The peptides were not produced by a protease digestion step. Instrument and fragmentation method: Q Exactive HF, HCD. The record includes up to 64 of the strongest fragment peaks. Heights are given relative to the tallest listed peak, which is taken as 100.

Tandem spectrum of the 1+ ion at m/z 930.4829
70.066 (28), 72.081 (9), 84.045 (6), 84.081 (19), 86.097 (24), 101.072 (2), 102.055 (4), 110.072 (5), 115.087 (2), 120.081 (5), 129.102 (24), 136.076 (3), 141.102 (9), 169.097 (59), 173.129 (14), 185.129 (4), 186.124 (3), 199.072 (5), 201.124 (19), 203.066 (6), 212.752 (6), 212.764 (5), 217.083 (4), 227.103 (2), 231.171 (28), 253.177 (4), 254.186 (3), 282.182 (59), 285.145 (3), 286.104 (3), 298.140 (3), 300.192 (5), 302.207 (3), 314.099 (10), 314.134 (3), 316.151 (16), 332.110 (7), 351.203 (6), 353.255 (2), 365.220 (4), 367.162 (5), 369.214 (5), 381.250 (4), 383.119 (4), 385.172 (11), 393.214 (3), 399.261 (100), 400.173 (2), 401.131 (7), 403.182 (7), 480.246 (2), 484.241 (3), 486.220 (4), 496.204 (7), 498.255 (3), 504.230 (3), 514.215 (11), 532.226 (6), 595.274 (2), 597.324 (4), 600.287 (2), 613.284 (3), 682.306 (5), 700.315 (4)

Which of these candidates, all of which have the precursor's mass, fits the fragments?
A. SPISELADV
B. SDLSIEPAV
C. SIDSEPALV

Answer: C
The matched b and y ions number 0 for A, 3 for B and 8 for C.

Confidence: almost certain, 99%
Peak labels: y2 231.17; y3 302.21; y4 399.26; b2 201.12; b3 316.15; b4 403.18; b5 532.23; b7 700.32; y4-18 381.25; y6-18 597.32; b4-18 385.17; b5-18 514.22; b7-18 682.31; a2 173.13; a5 504.23; int. PA-28 141.10; int. PA 169.10; int. AL 185.13; int. SE-18 199.07; int. DS 203.07; int. SE 217.08; int. EP 227.10; int. PAL 282.18; int. EPA 298.14; int. DSE-18 314.10; int. SEP 314.13; int. DSE 332.11; immonium P 70.07; immonium V 72.08; immonium E-18 84.05; immonium L/I 86.10; immonium E 102.06